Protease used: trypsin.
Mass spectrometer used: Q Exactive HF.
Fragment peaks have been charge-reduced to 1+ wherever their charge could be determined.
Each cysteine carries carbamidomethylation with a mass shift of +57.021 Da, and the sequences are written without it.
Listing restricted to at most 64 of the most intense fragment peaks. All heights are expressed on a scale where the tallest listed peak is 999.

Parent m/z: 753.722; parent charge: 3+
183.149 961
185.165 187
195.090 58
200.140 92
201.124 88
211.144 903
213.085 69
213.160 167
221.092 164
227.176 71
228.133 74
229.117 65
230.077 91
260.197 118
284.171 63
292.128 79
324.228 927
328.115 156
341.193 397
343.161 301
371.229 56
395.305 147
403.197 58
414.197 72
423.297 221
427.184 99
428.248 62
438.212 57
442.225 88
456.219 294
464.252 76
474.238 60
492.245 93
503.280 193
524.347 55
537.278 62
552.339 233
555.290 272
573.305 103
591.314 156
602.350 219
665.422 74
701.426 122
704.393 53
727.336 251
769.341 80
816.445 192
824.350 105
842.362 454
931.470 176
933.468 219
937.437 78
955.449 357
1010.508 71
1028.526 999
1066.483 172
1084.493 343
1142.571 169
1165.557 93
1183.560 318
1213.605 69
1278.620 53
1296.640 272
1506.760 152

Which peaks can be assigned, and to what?
260.20 y2
503.28 y4
602.35 y5
816.45 y7
931.47 y8
1028.53 y9
1142.57 y10
1213.61 y11
221.09 b2
292.13 b3
492.25 b5
591.31 b6
704.39 b7
933.47 b9
371.23 y3-H2O
1010.51 y9-H2O
474.24 b5-H2O
573.31 b6-H2O
464.25 a5
328.12 internal-PDD
343.16 internal-IND
414.20 internal-NDLA
427.18 internal-PDDV

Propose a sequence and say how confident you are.
YGASLVINDLANPDDVVNEIK, 0.99

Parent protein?
Peroxisomal hydratase-dehydrogenase-epimerase (BJF96_g2464, A0A2J8FHK8), residues 336 to 356.

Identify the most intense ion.
m/z 1028.526 is due to y9, that is, the last 9 residues (PDDVVNEIK), charge 1+.